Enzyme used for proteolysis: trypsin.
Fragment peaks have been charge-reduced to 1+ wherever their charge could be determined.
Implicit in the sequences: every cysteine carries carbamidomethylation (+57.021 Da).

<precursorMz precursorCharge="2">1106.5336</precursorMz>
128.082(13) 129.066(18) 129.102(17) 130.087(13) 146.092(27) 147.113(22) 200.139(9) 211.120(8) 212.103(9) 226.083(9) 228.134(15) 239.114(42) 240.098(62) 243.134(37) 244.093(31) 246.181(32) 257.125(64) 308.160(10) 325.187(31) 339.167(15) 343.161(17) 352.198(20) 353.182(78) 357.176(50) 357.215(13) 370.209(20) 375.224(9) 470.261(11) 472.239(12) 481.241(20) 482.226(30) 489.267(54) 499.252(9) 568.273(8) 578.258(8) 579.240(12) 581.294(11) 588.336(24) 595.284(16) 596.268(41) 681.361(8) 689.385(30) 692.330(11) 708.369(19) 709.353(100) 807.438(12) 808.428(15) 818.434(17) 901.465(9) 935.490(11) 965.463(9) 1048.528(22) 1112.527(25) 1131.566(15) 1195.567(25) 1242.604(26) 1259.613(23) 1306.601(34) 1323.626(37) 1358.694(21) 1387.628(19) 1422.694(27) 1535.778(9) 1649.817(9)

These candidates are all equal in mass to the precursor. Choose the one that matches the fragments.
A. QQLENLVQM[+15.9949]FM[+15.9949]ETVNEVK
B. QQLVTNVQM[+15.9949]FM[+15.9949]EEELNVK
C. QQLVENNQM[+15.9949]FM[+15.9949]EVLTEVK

Select A (QQLENLVQM[+15.9949]FM[+15.9949]ETVNEVK).

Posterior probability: 0.99
Assigned peaks: 147.113 -> y1; 246.181 -> y2; 375.224 -> y3; 489.267 -> y4; 588.336 -> y5; 689.385 -> y6; 818.434 -> y7; 965.463 -> y8; 1112.527 -> y9; 1387.628 -> y11; 257.125 -> b2; 370.209 -> b3; 499.252 -> b4; 129.102 -> y1-H2O; 130.087 -> y1-NH3; 357.215 -> y3-H2O; 472.239 -> y4-NH3; 901.465 -> y8-CH4SO; 1048.528 -> y9-CH4SO; 1195.567 -> y10-CH4SO; 1323.626 -> y11-CH4SO; 1422.694 -> y12-CH4SO; 1535.778 -> y13-CH4SO; 1649.817 -> y14-CH4SO; 239.114 -> b2-H2O; 240.098 -> b2-NH3; 352.198 -> b3-H2O; 353.182 -> b3-NH3; 481.241 -> b4-H2O; 482.226 -> b4-NH3; 595.284 -> b5-H2O; 596.268 -> b5-NH3; 708.369 -> b6-H2O; 709.353 -> b6-NH3; 807.438 -> b7-H2O; 808.428 -> b7-NH3; 935.490 -> b8-H2O; 200.139 -> int(NL-CO); 226.083 -> int(EN-H2O); 228.134 -> int(NL); 243.134 -> int(LE); 244.093 -> int(EN); 339.167 -> int(LEN-H2O); 343.161 -> int(VNE); 357.176 -> int(LEN); 470.261 -> int(LENL)